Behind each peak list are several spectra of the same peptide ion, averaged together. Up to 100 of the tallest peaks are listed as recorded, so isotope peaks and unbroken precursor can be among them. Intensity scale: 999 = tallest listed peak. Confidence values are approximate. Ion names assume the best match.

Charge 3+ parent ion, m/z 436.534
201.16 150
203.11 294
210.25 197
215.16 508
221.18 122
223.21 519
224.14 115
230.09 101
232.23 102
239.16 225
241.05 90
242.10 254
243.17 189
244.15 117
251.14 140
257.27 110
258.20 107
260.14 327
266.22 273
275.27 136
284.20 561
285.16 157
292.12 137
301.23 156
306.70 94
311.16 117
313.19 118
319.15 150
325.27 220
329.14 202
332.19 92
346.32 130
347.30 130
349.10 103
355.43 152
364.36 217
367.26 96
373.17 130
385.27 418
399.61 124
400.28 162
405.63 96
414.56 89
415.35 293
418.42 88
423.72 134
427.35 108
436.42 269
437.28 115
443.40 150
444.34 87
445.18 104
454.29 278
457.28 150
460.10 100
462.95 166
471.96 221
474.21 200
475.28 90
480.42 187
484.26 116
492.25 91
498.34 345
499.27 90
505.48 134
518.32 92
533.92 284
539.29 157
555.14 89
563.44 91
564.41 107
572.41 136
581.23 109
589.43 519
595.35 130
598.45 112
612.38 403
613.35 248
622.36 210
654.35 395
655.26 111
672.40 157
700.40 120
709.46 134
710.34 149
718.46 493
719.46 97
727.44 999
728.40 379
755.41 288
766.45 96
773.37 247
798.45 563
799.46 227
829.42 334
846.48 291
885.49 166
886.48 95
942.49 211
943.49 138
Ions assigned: 727.44 y6, 798.45 y7, 284.20 y2, 223.21 a2, 385.27 y3, 612.38 y5, 728.40 y6 iso1, 498.34 y4, 266.22 y2-H2O, 799.46 y7 iso1, 471.96 y9^2+, 364.36 y6^2+, 942.49 y9, 885.49 y8, 443.40 y8^2+, 251.14 b2, 943.49 y9 iso1, 595.35 y5-NH3, 581.23 b6 or b11^2+, 367.26 y3-H2O, 886.48 y8 iso1, 492.25 b5-H2O, 499.27 y4 iso1
Call: YSDGSAN[Deamidated]NLTHK [likely] or YSDGSANN[Deamidated]LTHK [long shot]
Too few site-determining ions to place the modification firmly.
Protein match: Ribonucleoside-diphosphate reductase 1 subunit alpha (nrdA, P00452)
Organism: Escherichia coli

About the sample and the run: The sample comes from Escherichia coli. Fragmented by HCD. The fragment scans are low resolution (about ±0.5 m/z).